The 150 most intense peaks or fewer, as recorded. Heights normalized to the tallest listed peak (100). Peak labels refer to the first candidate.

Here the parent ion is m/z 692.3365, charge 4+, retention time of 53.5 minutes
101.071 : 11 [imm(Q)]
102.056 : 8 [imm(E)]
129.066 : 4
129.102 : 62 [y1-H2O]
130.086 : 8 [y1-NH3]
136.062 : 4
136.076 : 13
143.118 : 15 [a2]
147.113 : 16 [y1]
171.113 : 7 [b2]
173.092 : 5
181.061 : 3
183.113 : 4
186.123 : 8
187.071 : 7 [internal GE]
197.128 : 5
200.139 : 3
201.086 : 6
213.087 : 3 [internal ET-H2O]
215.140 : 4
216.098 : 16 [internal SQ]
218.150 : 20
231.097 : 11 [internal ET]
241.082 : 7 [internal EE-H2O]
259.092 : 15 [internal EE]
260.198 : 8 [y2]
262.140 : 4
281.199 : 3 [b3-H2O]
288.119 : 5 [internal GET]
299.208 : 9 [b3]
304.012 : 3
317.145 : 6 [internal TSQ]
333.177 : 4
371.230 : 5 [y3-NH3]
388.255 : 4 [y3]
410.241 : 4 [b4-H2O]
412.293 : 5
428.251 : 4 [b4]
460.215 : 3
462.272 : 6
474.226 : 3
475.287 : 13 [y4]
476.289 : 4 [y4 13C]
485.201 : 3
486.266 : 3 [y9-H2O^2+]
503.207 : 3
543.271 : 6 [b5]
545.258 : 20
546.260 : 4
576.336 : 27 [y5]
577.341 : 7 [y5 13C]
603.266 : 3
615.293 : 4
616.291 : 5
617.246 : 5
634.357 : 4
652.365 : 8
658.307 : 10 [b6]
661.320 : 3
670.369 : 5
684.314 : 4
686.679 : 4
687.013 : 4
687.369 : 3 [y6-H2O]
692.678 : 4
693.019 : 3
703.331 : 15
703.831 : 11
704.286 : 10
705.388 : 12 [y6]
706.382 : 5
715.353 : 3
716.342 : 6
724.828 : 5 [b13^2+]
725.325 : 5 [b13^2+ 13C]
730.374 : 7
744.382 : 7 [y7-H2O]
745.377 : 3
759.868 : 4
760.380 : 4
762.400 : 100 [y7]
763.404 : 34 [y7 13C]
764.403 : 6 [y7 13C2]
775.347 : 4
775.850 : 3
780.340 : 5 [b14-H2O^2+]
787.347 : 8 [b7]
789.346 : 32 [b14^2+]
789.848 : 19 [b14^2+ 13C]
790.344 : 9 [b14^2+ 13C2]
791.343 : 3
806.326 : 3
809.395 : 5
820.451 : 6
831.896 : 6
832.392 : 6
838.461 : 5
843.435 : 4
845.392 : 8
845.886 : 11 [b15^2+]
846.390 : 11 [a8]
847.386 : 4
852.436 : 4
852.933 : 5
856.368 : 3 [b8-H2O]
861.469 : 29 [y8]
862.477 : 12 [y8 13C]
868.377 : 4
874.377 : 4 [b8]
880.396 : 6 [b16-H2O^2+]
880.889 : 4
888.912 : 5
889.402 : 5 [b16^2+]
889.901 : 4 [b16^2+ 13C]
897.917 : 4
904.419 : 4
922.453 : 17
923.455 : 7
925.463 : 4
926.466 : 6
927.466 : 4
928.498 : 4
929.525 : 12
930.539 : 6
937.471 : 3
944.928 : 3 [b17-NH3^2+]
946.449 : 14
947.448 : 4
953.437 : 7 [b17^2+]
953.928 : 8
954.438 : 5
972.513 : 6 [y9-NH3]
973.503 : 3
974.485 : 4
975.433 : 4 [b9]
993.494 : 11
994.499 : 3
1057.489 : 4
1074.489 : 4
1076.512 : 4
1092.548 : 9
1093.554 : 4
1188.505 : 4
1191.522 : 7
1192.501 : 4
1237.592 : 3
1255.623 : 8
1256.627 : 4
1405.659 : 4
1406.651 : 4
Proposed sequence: AVKEDDESTTN[+0.9840]KEEISQVGETSQIK
Conf.: 95%
Molecular formula: C113H188N30O50
Calculated mass: 2765.3091 Da
Share of listed intensity explained: 55%
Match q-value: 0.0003
Taxon: Helicobacter cinaedi
Neutral mass: 2765.317 Da
Order not fixed by the main ion series: A1-V2, T10-E13

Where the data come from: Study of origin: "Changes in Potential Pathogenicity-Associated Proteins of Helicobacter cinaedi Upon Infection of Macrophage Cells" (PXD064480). The sample was sourced from Helicobacter cinaedi CCUG 18818 = ATCC BAA-847. Digestion enzyme: trypsin. For these measurements the instrument was Q Exactive HF.